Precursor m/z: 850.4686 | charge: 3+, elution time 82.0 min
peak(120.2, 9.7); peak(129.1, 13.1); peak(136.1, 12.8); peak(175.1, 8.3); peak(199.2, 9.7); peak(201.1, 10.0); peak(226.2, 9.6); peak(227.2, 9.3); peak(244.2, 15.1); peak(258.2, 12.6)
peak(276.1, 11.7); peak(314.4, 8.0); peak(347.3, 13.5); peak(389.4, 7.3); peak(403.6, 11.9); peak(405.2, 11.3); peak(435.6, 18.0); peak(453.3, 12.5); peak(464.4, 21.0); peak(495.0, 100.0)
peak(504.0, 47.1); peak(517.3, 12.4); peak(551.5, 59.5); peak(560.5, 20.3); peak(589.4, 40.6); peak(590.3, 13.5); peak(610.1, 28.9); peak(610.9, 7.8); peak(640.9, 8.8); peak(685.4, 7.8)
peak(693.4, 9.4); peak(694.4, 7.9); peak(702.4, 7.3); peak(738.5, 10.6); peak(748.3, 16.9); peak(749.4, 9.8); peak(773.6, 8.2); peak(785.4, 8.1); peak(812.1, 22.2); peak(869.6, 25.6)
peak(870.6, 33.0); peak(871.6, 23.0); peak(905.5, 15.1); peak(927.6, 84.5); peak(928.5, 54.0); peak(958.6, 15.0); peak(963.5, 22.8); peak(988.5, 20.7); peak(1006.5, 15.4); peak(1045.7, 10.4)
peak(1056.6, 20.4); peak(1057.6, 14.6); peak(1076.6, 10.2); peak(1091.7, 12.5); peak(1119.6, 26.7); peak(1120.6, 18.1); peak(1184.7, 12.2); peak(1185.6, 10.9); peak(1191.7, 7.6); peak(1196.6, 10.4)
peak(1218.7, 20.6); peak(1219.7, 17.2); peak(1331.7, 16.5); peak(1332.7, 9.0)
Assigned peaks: 244.2 y2; 589.4 y5; 702.4 y6; 773.6 y7; 927.6 y9; 1056.6 y10; 1184.7 y11; 1331.7 y12; 693.4 b6; 347.3 b6 2+; 403.6 b7 2+; 905.5 b8; 453.3 b8 2+; 1006.5 b9; 504.0 b9 2+; 1119.6 b10; 560.5 b10 2+; 1218.7 b11; 610.1 b11 2+; 812.1 b14 2+; 226.2 y2-H2O; 685.4 y6-NH3; 276.1 b2-H2O; 389.4 b3-H2O; 988.5 b9-H2O; 495.0 b9-H2O 2+; 551.5 b10-H2O 2+; 738.5 b13-H2O 2+; 129.1 a1 or y1-H2O; 464.4 y9 2+ or b4; 120.2 immonium F; 590.3 y5 M+1; 928.5 y9 M+1; 1057.6 y10 M+1; 1120.6 b10 M+1; 1185.6 y11 M+1; 1219.7 b11 M+1; 1332.7 y12 M+1
Peptide: RHIGNDIVTIVFQEPGALPFTPK - 99%
Formula: C118H185N31O32
Calculated mass: 2548.3802 Da
Precursor mass error: +1.5 ppm
Cleavages seen: 13 of 22
Source protein: Signal-induced proliferation-associated 1-like protein 2 (Sipa1l2, Q80TE4)
Residues: 701-723
Order not fixed by the main ion series: R1-D6, P15-G16, P19-T21, P22-K23

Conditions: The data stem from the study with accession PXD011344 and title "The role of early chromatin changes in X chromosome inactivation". This sample is of Mus musculus origin. Experimental condition: strain: TX1072 female embryonic stem cell line or derived clone; material: embryonic stem cell nuclear extract; extract: anti-FLAG immunoprecipitation, on-bead digest. Digestion was done with trypsin. The mass spectrometer used was Orbitrap Fusion, with HCD as the fragmentation method. Fragment tolerance: 0.5 m/z.